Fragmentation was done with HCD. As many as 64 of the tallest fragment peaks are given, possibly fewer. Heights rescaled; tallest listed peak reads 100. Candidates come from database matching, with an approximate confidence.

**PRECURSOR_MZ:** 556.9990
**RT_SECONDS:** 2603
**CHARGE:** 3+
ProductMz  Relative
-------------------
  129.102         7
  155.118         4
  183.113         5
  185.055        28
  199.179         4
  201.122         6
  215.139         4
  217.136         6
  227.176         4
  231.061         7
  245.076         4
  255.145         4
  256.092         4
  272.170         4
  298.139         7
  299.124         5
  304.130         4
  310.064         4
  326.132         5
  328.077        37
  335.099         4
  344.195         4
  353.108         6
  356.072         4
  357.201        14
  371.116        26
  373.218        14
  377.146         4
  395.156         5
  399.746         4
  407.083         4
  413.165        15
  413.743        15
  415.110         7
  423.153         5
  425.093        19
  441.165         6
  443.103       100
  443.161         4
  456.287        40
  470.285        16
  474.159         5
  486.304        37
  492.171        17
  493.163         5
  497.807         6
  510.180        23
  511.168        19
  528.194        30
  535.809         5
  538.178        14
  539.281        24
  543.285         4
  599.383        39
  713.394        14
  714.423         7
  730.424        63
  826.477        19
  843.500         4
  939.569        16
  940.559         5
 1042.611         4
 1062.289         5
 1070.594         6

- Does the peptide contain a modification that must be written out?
  No modifications to list.

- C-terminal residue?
  Arginine, R.

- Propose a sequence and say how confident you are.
  1. LEKRADIIMLITPR - 99%

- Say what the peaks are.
  730.424 is y6+, 599.383 is y5+, 486.304 is y4+, 826.477 is b7+, 939.569 is b8+, 470.285 is b8++, 413.743 is b7++, 357.201 is b6++, 373.218 is y3+, 713.394 is b6+, 1070.594 is b9+, 535.809 is b9++, 272.170 is y2+, 843.500 is y7+, 215.139 is a2+, 255.145 is y2-NH3+, 1042.611 is a9+

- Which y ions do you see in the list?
  y2, y3, y4, y5, y6 and y7.

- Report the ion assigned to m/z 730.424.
  The peak at m/z 730.424 is assigned to y6+, which represents the last 6 residues (MLITPR), charge 1+.

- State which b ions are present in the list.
  b6, b7, b8 and b9.

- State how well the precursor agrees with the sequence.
  Taking 556.9992 as the calculated m/z, the error equals -0.3 ppm.